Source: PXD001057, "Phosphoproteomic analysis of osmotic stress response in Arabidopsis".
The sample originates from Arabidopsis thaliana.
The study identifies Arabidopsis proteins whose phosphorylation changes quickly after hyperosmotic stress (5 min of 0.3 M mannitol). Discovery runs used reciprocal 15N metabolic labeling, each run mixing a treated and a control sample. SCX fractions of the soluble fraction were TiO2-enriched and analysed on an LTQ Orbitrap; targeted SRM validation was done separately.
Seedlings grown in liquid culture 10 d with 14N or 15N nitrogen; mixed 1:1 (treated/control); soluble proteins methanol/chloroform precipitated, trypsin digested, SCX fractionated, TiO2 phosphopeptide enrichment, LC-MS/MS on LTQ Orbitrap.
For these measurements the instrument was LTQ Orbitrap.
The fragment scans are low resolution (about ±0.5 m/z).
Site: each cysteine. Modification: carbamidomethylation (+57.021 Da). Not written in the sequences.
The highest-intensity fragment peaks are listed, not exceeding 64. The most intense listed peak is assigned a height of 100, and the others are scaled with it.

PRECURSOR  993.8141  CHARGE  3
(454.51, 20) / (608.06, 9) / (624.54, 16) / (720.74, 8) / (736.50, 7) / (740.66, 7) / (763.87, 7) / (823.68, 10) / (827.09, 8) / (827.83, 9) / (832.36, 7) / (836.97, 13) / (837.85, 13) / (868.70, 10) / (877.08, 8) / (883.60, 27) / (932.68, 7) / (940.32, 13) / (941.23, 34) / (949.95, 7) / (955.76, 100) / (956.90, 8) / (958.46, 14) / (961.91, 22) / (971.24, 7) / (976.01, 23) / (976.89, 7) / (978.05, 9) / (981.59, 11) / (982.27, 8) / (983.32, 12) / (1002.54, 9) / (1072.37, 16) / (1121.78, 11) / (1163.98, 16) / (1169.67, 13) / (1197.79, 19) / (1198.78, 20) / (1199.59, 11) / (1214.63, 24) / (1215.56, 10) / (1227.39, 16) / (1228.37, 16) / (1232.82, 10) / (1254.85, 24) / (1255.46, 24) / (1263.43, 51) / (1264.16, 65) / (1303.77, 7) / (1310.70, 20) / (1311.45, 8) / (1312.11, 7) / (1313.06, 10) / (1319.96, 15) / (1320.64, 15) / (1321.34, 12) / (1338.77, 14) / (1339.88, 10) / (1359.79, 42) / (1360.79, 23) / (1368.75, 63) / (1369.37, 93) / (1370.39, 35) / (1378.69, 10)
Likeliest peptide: QIVAIEGAHVPVLES[+79.9663]EDEDEDGLPIPK (99%)
PTMs: phosphorylation on S15
Calculated mass: 2978.4162 Da
Matched intensity: 32%
Backbone bonds with an ion: 10 of 26
Source protein: Peptidyl-prolyl cis-trans isomerase FKBP53 (FKBP53, Q93ZG9)
Location: 195-221
Taxon: Arabidopsis thaliana
Precursor neutral mass: 2978.420 Da
Residues the ladder does not order: Q1-E6, G7-V10, P11-V12, E14-E16, D17-E18, D19-D21, G22-L23, P26-K27
Peak labels: 1368.75 (b25(2+)) | 1263.43 (b24-98(2+) or b23(2+)) | 1359.79 (b25-18(2+)) | 883.60 (y15(2+)) | 1214.63 (b12 or b23-98(2+)) | 454.51 (y4) | 624.54 (y6) | 1072.37 (b20-98(2+)) | 1163.98 (y21(2+)) | 1319.96 (b25-98(2+) or y24(2+)) | 1169.67 (b21-18(2+)) | 983.32 (y9) | 981.59 (y17(2+)) | 608.06 (b12(2+)) | 877.08 (b16(2+)) | 982.27 (y18-98(2+)) | 827.09 (y14(2+)) | 1312.11 (b24(2+)) | 932.68 (y17-98(2+)) | 949.95 (b18-98(2+)) | 763.87 (b15-98(2+))